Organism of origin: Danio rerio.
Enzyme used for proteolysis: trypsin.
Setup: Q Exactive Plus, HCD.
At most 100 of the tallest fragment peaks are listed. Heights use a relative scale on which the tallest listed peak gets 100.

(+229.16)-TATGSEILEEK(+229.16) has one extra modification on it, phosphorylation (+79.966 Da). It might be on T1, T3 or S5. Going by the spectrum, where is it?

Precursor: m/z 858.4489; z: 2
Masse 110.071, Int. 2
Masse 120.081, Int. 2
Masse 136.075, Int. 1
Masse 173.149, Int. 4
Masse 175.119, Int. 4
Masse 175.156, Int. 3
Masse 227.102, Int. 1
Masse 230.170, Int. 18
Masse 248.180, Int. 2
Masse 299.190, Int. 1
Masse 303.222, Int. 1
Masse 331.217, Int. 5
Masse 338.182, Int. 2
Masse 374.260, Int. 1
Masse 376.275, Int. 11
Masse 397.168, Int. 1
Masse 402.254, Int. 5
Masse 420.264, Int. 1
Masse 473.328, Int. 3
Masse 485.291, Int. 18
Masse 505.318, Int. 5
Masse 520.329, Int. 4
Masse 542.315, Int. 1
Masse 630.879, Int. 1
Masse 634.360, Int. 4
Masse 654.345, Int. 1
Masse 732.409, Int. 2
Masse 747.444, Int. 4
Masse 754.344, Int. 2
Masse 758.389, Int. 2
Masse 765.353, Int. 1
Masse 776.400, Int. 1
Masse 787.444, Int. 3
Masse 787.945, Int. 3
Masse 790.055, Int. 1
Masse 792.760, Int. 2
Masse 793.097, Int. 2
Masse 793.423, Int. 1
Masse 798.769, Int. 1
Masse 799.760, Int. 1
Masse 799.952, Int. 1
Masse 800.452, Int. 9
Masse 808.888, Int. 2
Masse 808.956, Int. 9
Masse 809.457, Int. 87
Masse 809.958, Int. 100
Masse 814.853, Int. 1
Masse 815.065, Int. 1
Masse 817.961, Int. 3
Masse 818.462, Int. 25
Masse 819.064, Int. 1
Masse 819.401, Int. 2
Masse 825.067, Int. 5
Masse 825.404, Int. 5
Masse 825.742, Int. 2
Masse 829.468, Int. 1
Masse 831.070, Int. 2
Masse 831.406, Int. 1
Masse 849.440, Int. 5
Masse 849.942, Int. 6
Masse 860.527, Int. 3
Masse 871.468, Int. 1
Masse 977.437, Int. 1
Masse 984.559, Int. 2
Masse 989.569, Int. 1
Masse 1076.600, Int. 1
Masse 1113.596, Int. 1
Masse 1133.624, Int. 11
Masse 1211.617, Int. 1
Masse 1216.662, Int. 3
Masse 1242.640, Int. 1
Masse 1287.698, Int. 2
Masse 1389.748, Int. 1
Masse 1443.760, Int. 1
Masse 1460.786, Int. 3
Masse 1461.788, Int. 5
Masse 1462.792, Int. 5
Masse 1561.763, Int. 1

Compatible with b1 at 331.217 and b2 at 402.254: T3. Not compatible: T1. Compatible with y7 at 1076.600 and y8 at 1133.624: T3. Not compatible: S5. Result: site T3, (+229.16)-TAT(+79.97)GSEILEEK(+229.16).

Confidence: 0.99
Peak labels:
ion	m/z
y1	376.275
y2	505.318
y3	634.360
y4	747.444
y5	860.527
y6	989.569
y7	1076.600
y8	1133.624
b1	331.217
b2	402.254
y9-98	1216.662
y10-98	1287.698
b3-98	485.291
b4-98	542.315
b6-98	758.389
b7-98	871.468
b8-98	984.559
b9-98	1113.596
b10-98	1242.640
a1	303.222
a2	374.260
prec-98(2+)	809.457
prec-18(2+)	849.440
cleaved tag	230.170
prec-98(2+) isotope	809.958
prec-18(2+) isotope	849.942